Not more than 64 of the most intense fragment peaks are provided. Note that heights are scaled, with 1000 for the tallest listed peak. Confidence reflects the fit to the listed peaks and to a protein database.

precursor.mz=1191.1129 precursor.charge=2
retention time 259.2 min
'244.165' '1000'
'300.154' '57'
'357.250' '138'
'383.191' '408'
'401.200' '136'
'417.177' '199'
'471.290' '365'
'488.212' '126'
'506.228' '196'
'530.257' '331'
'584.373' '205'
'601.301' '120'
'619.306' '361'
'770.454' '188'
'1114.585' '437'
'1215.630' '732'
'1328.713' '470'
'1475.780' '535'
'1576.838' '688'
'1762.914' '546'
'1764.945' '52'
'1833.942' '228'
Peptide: DAITFAWTFLTSEQWLNLPK
Assignment confidence: near certain, 99%
PTMs: none
Matched intensity: 92%
Order not fixed by the main ion series: D1-I3, S12-Q14, P19-K20
Annotated peaks:
244.165 → y_2
1215.630 → y_10
1576.838 → y_13
1762.914 → y_14
1475.780 → y_12
1328.713 → y_11
1114.585 → y_9
383.191 → b_4-18
471.290 → y_4
619.306 → b_6
530.257 → b_5-18
1833.942 → y_15
584.373 → y_5
770.454 → y_6
357.250 → y_3
401.200 → b_4
601.301 → b_6-18
300.154 → b_3

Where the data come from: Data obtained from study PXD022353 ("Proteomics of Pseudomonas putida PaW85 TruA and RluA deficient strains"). The sample was sourced from Pseudomonas putida KT2440. Recorded for this sample: strain: PaW85 (KT2440 isogenic); material: whole cells; genotype: truA deletion; medium: M9 glucose + casamino acids; time: mid-log phase. Cleaved with trypsin. Instrument of acquisition: LTQ Orbitrap XL.